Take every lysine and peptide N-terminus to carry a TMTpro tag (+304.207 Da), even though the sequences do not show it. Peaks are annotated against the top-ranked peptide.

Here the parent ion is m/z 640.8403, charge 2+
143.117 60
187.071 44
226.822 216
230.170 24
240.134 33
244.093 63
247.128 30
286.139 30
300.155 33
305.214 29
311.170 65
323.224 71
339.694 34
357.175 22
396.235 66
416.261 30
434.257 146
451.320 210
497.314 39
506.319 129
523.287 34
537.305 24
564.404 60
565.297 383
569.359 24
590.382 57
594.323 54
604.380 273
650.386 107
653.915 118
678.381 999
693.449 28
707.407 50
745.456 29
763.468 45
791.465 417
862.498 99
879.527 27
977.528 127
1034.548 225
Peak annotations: 247.13 (y2), 434.26 (b1), 565.30 (b2), 678.38 (b3), 791.47 (b4), 862.50 (b5), 977.53 (b6), 1034.55 (b7), 286.14 (y3-18), 537.31 (a2), 650.39 (a3), 763.47 (a4), 187.07 (internal-AD), 244.09 (internal-ADG), 300.16 (internal-IAD), 357.18 (internal-IADG), 305.21 (intact tag)
Candidate sequences:
- EMLIADGID [very high]
Mods: only the fixed ones | Elemental formula: C49[13C]7H94N10[15N]2O19S | Calculated monoisotopic mass: 1279.6654 Da | Precursor error: +0.5 ppm | Matched intensity: 62% | Bond coverage: 7 of 8 | Neutral mass: 1279.666 Da | Cleavage: one end was not made by the enzyme

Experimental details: The digest was prepared with trypsin. The measurements were made on Orbitrap Fusion Lumos.